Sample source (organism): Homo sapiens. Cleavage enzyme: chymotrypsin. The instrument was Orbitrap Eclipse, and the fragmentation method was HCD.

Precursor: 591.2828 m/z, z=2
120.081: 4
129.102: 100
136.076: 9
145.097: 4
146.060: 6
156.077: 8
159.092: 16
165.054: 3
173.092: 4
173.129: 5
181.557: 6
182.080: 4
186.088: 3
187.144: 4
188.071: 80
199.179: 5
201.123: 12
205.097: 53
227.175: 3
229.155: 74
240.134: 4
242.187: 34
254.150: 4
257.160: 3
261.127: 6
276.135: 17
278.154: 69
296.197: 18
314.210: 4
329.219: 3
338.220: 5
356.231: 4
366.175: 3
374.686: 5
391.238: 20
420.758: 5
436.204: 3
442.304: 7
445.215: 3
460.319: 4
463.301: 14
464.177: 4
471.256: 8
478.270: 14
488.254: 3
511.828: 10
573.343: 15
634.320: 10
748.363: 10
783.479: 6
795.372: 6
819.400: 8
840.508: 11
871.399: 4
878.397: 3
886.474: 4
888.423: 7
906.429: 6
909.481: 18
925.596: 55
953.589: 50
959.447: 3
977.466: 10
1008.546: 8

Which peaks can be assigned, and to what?
205.097 [y1] | 276.135 [y2] | 257.160 [b3] | 356.231 [b4] | 471.256 [b5] | 634.320 [b6] | 748.363 [b7] | 374.686 [b7^2+] | 819.400 [b8] | 906.429 [b9] | 977.466 [b10] | 240.134 [b3-NH3] | 338.220 [b4-H2O] | 366.175 [b7-NH3^2+] | 888.423 [b9-H2O] | 464.177 [internal DYNA] | 136.076 [immonium Y] | 159.092 [immonium W]

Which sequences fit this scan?
AGKVDYNASAW (prob. 0.99)

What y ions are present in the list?
y1 and y2.

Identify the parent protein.
Myosin-11 (MYH11, P35749), residues 581 to 591.

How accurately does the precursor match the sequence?
m/z calculated: 591.2829. Resulting error: -0.2 ppm.

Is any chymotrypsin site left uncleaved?
The chain stayed uncut after Y6, which makes 1.